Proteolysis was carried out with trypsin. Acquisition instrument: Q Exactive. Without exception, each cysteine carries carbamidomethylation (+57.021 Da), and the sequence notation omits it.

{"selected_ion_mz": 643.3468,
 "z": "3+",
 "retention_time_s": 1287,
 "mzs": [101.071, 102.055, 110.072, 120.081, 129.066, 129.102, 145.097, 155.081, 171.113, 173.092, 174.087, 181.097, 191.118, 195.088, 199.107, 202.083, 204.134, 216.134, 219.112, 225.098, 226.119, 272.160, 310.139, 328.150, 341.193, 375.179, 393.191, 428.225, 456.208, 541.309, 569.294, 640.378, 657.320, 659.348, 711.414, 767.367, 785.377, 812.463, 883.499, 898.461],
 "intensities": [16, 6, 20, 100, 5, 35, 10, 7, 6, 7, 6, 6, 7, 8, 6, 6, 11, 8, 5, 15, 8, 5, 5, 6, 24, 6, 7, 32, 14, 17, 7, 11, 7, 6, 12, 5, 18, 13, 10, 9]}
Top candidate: NSKPTEQLFATAVISHGK (firm)
Calculated mass: 1927.0163 Da
Mass error: +1.2 ppm
Bonds covered: 12 of 17
Observed mass: 1927.019 Da
Fragment ions:
y2 +GK 204.134
y3 +H 341.193
y4 +S 428.225
y5 +I 541.309
y6 +V 640.378
y7 +A 711.414
y8 +T 812.463
y9 +A 883.499
b2 +NS 202.083
b6 657.320
b7 +Q 785.377
b7^2 393.191
b8 +L 898.461
y1-H2O 129.102
b7-H2O 767.367
a2 174.087
AT-CO internal 145.097
AT-H2O internal 155.081
AV internal 171.113
AT internal 173.092
PT-H2O internal 181.097
FA-CO internal 191.118
HG internal 195.088
PT internal 199.107
SK internal 216.134
FA internal 219.112
SH internal 225.098
TAV internal 272.160
PTE-H2O internal 310.139
PTE internal 328.150
PTEQ internal 456.208
PTEQL internal 569.294
Imm-Q 101.071
Imm-E 102.055
Imm-H 110.072
Imm-F 120.081